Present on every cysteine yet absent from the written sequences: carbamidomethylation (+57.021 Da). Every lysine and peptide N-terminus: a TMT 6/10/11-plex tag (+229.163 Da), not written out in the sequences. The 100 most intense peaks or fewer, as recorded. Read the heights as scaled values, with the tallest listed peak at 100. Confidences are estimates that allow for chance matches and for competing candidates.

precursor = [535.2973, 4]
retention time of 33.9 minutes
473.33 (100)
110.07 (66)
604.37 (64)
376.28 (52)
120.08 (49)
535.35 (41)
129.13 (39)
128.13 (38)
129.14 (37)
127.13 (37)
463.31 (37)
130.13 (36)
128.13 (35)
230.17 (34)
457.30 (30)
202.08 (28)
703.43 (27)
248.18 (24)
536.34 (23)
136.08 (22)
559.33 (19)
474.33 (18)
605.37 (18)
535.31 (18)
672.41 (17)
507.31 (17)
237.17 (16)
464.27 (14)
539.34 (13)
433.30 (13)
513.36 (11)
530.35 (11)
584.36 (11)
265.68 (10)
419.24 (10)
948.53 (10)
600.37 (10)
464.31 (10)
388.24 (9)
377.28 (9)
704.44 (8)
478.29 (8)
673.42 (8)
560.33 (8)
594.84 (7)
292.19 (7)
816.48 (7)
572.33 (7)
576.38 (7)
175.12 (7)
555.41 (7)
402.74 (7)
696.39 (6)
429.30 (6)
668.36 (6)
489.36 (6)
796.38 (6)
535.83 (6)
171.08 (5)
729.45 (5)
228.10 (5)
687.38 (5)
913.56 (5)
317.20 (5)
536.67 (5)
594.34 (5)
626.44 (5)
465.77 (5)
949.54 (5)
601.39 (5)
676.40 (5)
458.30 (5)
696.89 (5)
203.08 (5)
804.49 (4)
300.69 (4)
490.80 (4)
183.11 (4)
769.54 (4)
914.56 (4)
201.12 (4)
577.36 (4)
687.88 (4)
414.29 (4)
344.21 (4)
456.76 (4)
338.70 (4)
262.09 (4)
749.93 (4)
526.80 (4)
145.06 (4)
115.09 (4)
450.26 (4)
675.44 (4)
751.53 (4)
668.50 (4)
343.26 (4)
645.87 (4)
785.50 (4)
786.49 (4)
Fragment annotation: 376.28 y1 +K, 473.33 y2 +P, 237.17 y2^2, 601.39 y3 +Q, 729.45 y5 +GA, 816.48 y6 +S, 344.21 b2 +GG, 457.30 b3 +L, 604.37 b4 +F, 703.43 b5 +V, 804.49 b6 +T, 948.53 b8 +SG, 584.36 y3-NH3, 429.30 a3, 675.44 a5, 262.09 int. GGM[Oxidation], 120.08 imm F, 230.17 tag ion, 127.13 reporter, 128.13 reporter, 128.13 reporter, 129.13 reporter, 129.14 reporter, 130.13 reporter, 377.28 y1 13C, 458.30 b3 13C, 474.33 y2 13C, 605.37 b4 13C, 704.44 b5 13C, 949.54 b8 13C
Leading candidate: GGLFVTSGLGGM[Oxidation]SGAQPK (confidence 99%)
PTMs: oxidation on M12
Calculated mass: 2137.1607 Da
Neutral mass: 2137.160 Da

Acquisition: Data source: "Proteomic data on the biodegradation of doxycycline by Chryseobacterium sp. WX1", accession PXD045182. Species sampled: Chryseobacterium sp. P567. Experimental condition: strain: WX1; material: cells; time: 24 h; medium: doxycycline degradation medium. The protease here was trypsin. Acquisition: HCD on Orbitrap Exploris 480.